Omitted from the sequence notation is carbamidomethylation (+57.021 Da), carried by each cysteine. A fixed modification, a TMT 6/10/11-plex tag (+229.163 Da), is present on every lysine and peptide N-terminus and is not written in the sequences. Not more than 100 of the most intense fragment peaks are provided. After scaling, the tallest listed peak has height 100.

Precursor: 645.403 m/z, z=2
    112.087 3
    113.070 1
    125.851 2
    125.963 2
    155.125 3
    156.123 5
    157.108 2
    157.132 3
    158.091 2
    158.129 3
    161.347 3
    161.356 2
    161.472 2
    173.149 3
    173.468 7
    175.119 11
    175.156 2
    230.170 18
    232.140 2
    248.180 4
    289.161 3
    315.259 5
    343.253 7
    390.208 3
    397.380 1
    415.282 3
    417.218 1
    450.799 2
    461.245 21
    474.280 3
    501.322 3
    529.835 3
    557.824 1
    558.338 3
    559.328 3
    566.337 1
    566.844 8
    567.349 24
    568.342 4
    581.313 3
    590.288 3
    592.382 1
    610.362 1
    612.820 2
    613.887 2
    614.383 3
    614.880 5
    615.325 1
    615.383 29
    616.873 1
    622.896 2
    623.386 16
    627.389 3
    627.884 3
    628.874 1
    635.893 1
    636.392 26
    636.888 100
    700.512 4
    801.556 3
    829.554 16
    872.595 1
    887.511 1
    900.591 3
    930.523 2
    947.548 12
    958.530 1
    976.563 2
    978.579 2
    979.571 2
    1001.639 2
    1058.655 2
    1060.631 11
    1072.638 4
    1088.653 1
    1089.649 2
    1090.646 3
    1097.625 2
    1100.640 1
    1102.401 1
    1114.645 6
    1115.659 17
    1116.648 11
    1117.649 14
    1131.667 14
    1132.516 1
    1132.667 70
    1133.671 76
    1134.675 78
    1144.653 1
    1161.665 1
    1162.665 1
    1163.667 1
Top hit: IKEATGGR
Conf.: highly likely
Modifications: only the fixed ones | Monoisotopic mass: 1288.7869 Da | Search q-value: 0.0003 | From protein: AMP-dependent synthetase/ligase domain-containing protein (CTHT_0030170, G0S3P9) | Location: 416-423 | Organism: Chaetomium thermophilum | Observed mass: 1288.791 Da | Order not fixed by the main ion series: none
Ion assignments: {"y1": 175.119, "y2": 232.140, "y3": 289.161, "y4": 390.208, "y5": 461.245, "y6": 590.288, "y7": 947.548, "y7++": 474.280, "b1": 343.253, "b2": 700.512, "b3": 829.554, "b4": 900.591, "b4++": 450.799, "b5": 1001.639, "b5++": 501.322, "b6": 1058.655, "b6++": 529.835, "b7++": 558.338, "y1-H2O": 157.108, "y1-NH3": 158.091, "y7-NH3": 930.523, "a1": 315.259, "a3": 801.556, "a4": 872.595, "parent-H2O++": 636.392, "parent-NH3++": 636.888, "imm R-NH3": 112.087, "cleaved tag": 230.170}

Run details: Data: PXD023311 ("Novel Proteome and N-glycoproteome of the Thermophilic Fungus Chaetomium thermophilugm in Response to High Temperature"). Organism of origin: Thermochaetoides thermophila. Sample details: strain: CGMCC 3.17990; material: mycelium; medium: CCM medium; time: 3 days growth; temperature: 30, 50 and 55 °C mixed in one TMT set; fraction: 17. Digest: trypsin. Mass spectrometer Q Exactive Plus, fragmentation HCD.